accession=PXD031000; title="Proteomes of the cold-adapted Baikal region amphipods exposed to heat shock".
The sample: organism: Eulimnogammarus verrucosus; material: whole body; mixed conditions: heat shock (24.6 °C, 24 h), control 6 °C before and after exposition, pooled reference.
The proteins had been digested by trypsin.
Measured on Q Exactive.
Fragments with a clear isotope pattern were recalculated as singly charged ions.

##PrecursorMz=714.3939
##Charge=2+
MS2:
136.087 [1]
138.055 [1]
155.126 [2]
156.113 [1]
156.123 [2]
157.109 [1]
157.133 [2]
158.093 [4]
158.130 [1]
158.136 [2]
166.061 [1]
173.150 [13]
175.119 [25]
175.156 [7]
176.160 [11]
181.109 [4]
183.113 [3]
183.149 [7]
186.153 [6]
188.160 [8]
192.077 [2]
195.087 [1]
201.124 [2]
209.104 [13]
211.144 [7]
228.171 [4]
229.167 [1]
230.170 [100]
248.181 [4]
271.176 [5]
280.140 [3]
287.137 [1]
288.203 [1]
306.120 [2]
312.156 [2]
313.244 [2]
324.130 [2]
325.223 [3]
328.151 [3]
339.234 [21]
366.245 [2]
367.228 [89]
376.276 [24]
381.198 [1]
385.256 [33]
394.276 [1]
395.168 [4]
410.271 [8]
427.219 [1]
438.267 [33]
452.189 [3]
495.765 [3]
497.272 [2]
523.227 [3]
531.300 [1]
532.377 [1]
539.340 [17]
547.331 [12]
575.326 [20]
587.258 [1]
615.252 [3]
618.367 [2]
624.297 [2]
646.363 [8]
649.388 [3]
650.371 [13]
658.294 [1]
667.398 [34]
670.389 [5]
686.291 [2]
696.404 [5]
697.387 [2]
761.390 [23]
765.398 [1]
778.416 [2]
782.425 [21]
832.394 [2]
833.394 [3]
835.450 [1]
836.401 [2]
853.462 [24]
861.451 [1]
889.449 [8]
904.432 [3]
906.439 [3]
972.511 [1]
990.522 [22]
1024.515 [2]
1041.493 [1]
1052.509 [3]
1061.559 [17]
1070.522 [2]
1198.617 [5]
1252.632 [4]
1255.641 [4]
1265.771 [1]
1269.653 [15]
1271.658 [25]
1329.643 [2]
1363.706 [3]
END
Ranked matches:
1. (+229.16)-HAHADQYK(+229.16) (0.99)
Calculated mass: 1426.7723 Da
Observed mass: 1426.773 Da
Peak identities:
y1: 376.276
y2: 539.340
y3: 667.398
y4: 782.425
y5: 853.462
y6: 990.522
y6^2+: 495.765
y7: 1061.559
b1: 367.228
b2: 438.267
b3: 575.326
b4: 646.363
b5: 761.390
b5^2+: 381.198
b6: 889.449
b7: 1052.509
y3-H2O: 649.388
y3-NH3: 650.371
y4-NH3: 765.398
y5-H2O: 835.450
y6-H2O: 972.511
a1: 339.234
a2: 410.271
a3: 547.331
a4: 618.367
a6: 861.451
a7: 1024.515
int(AH-CO): 181.109
int(AH): 209.104
int(AHA): 280.140
int(HAD): 324.130
int(AHAD): 395.168
int(HADQ): 452.189
intact tag: 230.170